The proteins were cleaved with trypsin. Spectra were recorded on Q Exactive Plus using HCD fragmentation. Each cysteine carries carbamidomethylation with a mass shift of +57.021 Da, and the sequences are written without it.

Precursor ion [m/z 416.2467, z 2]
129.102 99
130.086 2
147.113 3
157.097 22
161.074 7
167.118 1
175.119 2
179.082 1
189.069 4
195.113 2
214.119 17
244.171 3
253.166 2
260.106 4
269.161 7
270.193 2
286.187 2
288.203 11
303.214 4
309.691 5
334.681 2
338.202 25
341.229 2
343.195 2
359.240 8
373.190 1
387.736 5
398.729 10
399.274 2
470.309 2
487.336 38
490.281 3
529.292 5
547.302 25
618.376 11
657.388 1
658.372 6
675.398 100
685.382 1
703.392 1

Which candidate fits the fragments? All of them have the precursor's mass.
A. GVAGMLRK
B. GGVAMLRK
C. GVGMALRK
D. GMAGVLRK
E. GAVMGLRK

GVGMALRK, option C.

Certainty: secure, 99%
Peak labels: 129.102 is a2, 130.086 is y1-17, 147.113 is y1, 157.097 is b2, 161.074 is GM-28 internal, 189.069 is GM internal, 214.119 is b3, 244.171 is y4^2, 260.106 is GMA internal, 270.193 is LR internal, 286.187 is y2-17, 303.214 is y2, 309.691 is y5^2, 334.681 is b7-17^2, 338.202 is y6^2, 341.229 is ALR internal, 343.195 is b7^2, 373.190 is GMAL internal, 387.736 is y7^2, 399.274 is y3-17, 470.309 is y4-17, 487.336 is y4, 618.376 is y5, 657.388 is a7, 658.372 is y6-17, 675.398 is y6, 685.382 is b7